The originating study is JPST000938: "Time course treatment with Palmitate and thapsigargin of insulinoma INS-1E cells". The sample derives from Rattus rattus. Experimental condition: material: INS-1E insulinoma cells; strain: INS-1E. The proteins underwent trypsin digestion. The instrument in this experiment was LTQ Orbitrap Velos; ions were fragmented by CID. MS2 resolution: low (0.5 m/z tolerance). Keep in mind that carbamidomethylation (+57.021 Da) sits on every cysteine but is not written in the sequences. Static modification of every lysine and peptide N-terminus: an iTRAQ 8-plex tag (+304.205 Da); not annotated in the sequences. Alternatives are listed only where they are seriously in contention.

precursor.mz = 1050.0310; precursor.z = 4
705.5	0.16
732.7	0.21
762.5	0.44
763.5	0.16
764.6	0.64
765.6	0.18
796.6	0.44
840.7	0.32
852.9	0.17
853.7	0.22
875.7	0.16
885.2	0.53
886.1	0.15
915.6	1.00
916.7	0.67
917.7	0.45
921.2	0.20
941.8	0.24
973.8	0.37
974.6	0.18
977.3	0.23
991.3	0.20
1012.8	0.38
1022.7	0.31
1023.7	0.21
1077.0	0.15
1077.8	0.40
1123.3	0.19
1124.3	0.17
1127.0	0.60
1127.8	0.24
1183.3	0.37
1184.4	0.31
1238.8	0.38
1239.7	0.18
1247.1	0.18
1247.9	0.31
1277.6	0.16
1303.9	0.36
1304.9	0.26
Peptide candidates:
- RGEDLFM[Oxidation]CM[Oxidation]DIQLVEALCGFQKPISTLDNR, probability 90%
Elemental formula: C166[13C]14H294N48[15N]2O56S4 | Error: -0.9 ppm | Bond coverage: 13 of 29 | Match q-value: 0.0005 | Observed mass: 4196.095 Da
Peak assignments:
* 915.6 = y8
* 916.7 = y8 M+1
* 1127.0 = y17(2+)
* 762.5 = b4
* 796.6 = b10(2+)
* 1012.8 = y15(2+)
* 973.8 = b13(2+)
* 1183.3 = y18(2+)
* 1303.9 = y20(2+)
* 840.7 = y12(2+)
* 1022.7 = b6
* 977.3 = y14(2+)
* 1023.7 = b6 M+1
* 1123.3 = b16(2+)
* 1247.1 = y19(2+)
* 852.9 = b11(2+)
* 705.5 = y6
* 875.7 = b5
* 763.5 = b4 M+1
* 1077.0 = y16(2+)